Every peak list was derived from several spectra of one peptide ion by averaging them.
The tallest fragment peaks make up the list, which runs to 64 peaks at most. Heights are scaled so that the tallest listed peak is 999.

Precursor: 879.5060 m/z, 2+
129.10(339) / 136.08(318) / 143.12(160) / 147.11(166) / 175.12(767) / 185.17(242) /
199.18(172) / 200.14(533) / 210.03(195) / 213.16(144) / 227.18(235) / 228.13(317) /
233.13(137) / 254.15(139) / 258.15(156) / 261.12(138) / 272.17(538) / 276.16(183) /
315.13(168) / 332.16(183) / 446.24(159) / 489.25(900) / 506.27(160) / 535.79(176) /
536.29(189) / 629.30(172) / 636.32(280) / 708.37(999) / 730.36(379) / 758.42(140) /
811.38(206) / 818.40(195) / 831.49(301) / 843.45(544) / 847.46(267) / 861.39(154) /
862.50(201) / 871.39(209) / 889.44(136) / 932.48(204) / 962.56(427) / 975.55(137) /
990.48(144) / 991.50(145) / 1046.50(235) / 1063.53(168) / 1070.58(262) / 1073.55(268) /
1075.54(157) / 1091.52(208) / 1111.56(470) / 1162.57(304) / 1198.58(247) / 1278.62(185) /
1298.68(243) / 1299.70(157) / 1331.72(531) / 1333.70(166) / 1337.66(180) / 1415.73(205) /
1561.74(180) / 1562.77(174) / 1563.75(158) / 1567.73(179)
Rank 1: KLN(+0.98)AEIIKPVFLDEK (confidence 90%)
Modifications: deamidation on N3; Molecular formula: C82H136N18O24; Calculated mass: 1756.9975 Da
What each peak is: y1 at 147.11 | y2 at 276.16 | y7 at 847.46 | y8 at 975.55 | y1-H2O at 129.10 | y2-H2O at 258.15 | y9-NH3++ at 536.29

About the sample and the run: The origin of the sample is Escherichia coli. Fragmentation type: HCD.